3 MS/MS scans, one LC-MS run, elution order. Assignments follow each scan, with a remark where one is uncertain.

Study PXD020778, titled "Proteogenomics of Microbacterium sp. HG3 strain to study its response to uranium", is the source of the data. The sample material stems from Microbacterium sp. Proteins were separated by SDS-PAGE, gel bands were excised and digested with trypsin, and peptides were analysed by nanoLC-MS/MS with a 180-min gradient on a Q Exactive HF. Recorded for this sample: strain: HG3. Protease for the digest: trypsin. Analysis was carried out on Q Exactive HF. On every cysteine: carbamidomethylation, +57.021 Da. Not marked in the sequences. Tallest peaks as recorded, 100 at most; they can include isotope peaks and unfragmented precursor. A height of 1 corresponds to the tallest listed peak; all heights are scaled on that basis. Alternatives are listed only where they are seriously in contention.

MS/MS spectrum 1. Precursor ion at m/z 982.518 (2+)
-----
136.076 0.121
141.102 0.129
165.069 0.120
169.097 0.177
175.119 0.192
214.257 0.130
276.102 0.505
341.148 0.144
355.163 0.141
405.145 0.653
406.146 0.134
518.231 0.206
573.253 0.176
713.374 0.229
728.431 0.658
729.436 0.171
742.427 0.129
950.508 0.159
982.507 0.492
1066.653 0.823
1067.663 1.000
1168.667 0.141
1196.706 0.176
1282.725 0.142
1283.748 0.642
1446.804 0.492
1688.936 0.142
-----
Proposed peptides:
1. M(ox)QELYSEPIKPELITR isolated at M+1 90%
Theoretical neutral mass: 1962.0132 Da
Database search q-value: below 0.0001
Precursor neutral mass: 1963.021 Da (M+1 peak)
Order not fixed by the main ion series: M1-Q2, Y5-K10, P11-T15
Annotation: 136.076: imm. Y | 175.119: y1 | 276.102: b2 | 341.148: b3-CH4SO | 405.145: b3 | 406.146: b3 M+1 | 518.231: b4 | 728.431: y6 | 729.436: y6 M+1

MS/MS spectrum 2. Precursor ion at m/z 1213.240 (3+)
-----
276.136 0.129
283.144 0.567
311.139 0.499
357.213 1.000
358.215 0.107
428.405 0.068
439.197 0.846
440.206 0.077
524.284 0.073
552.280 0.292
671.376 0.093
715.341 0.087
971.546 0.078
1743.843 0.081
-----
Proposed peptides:
1. YFQLYDEAALAHDVEQESEEEERIAKGEPQL isolated at M+1 60%
Precursor neutral mass: 3636.698 Da (M+1 peak)
Annotation: 276.136: FQ internal | 283.144: a2 | 311.139: b2 | 357.213: y3 | 358.215: y3 M+1 | 439.197: b3 | 524.284: a4 | 552.280: b4 | 671.376: y6 | 715.341: b5 | 1743.843: y15

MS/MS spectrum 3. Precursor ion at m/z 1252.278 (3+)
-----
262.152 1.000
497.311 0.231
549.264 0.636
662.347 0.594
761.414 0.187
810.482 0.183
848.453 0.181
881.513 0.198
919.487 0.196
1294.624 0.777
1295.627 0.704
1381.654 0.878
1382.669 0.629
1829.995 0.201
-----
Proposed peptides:
1. ALVAAALAEAEGM(ox)ITDLDVDGDDVSPYDASVLTADSR isolated at M+2 90%
Theoretical neutral mass: 3751.7622 Da
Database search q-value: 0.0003
Precursor neutral mass: 3753.812 Da (M+2 peak)
Order not fixed by the main ion series: A1-A6, L7-E9, E11-V24, P26-D28, T33-D35, S36-R37
Annotation: 262.152: y2 | 497.311: b6 | 549.264: y5 | 662.347: y6 | 761.414: y7 | 810.482: b9 | 848.453: y8 | 881.513: b10 | 919.487: y9 | 1294.624: y12 | 1295.627: y12 M+1 | 1381.654: y13